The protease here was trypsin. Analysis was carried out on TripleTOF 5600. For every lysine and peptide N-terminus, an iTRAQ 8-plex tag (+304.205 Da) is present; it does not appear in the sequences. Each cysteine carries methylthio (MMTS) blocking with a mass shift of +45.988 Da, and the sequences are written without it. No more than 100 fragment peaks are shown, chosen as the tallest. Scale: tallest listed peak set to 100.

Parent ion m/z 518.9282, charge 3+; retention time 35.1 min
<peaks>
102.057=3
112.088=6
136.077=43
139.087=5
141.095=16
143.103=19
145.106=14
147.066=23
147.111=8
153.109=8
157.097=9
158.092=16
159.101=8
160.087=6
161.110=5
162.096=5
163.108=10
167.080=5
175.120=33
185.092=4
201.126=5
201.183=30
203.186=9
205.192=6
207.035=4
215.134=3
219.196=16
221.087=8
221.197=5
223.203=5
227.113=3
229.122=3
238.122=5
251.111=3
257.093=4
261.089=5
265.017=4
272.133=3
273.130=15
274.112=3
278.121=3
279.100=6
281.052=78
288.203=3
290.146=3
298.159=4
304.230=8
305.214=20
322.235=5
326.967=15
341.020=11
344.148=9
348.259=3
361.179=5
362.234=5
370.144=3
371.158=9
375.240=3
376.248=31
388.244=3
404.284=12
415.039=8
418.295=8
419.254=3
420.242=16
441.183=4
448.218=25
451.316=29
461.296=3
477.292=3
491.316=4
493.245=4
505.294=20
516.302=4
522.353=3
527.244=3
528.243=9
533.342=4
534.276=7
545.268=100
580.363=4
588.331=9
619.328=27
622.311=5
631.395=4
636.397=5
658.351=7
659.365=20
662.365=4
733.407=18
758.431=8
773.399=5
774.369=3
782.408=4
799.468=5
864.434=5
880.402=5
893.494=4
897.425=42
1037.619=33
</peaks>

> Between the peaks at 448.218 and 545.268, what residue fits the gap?
A gap of 97.050 fits proline (P), residue mass 97.053.

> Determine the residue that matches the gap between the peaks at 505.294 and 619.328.
That is a gap of 114.034, so it matches asparagine (N) (residue mass 114.043).

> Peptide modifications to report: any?
None.

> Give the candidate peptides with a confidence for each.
{"AENYDIPSADR": 0.99}

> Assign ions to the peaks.
mz,ion
112.088,immonium R-NH3
136.077,immonium Y
158.092,y1-NH3+
175.120,y1+
272.133,y2-H2O+
290.146,y2+
305.214,intact tag
348.259,a1+
361.179,y3+
371.158,int(PSAD)
376.248,b1+
448.218,y4+
477.292,a2+
505.294,b2+
528.243,y5-NH3+
545.268,y5+
619.328,b3+
658.351,y6+
782.408,b4+
880.402,b5-NH3+
897.425,b5+

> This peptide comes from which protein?
Ubiquitin-like modifier-activating enzyme 1 (UBA1, P22314), residues 870 to 880.